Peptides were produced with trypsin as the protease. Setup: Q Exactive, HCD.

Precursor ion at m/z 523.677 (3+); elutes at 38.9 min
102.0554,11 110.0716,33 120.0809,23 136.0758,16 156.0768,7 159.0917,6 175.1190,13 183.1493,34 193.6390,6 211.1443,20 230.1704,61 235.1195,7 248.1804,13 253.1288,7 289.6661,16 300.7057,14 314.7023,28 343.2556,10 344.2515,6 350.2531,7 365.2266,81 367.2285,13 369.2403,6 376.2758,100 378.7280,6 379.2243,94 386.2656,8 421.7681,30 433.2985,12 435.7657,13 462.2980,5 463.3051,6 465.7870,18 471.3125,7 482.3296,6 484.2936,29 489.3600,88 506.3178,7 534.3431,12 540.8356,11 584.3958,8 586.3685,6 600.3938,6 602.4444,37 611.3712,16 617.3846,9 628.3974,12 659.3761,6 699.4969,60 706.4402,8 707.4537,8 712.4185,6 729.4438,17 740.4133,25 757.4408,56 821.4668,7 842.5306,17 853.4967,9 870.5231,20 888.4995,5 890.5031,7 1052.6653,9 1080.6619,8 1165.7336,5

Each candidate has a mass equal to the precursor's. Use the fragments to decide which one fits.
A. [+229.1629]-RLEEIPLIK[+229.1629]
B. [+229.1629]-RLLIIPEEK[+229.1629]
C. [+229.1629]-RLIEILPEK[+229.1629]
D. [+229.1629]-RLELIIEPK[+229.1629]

[+229.1629]-RLEEIPLIK[+229.1629], candidate A. b and y ions that find a matching peak: 16 for A, 3 for B, 3 for C and 6 for D.

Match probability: 99%
Explained peaks: 376.2758 y1; 379.2243 b4++; 489.3600 y2; 230.1704 cleaved tag; 699.4969 y4; 757.4408 b4; 602.4444 y3; 183.1493 internal-IP-CO; 484.2936 b6++; 314.7023 b3++; 740.4133 b4-NH3; 870.5231 b5; 211.1443 internal-IP; 729.4438 a4; 842.5306 a5; 611.3712 b3-NH3; 435.7657 b5++; 628.3974 b3; 102.0554 imm(E); 540.8356 b7++; 853.4967 b5-NH3; 1052.6653 y7-H2O; 1080.6619 b7; 471.3125 y6++; 350.2531 y4++; 482.3296 b2-NH3; 193.6390 b1++; 1165.7336 y8-H2O